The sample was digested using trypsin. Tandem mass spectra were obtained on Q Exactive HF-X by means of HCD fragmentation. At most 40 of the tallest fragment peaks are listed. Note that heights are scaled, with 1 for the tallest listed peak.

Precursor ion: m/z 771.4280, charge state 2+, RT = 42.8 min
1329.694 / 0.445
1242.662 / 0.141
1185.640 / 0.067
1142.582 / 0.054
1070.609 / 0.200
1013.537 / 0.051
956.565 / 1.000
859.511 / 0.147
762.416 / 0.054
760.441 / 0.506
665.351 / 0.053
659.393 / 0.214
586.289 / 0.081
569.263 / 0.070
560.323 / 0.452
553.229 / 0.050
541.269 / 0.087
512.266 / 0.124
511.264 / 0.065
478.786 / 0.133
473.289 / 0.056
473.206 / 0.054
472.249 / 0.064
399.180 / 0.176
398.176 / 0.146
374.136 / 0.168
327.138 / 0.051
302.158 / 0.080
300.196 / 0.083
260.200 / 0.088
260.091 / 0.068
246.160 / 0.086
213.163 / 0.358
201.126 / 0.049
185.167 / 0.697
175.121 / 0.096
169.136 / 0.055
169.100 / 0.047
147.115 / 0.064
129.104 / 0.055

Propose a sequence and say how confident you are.
VISGDNPVTVSNIAR
Confidence in the match: 0.99

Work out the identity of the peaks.
y9 (956.565); a2 (185.167); y7 (760.441); y5 (560.323); y13 (1329.694); b2 (213.163); y6 (659.393); y10 (1070.609); internal-SGDN (374.136); y8 (859.511); y12 (1242.662); y9++ (478.786); y1 (175.121); y2 (246.160); b3 (300.196); b6 (586.289); b6-NH3 (569.263); internal-SGD (260.091); y11 (1185.640); b5 (472.249); y4 (473.289); prec-H2O++ (762.416); y13++ (665.351); internal-IS (201.126)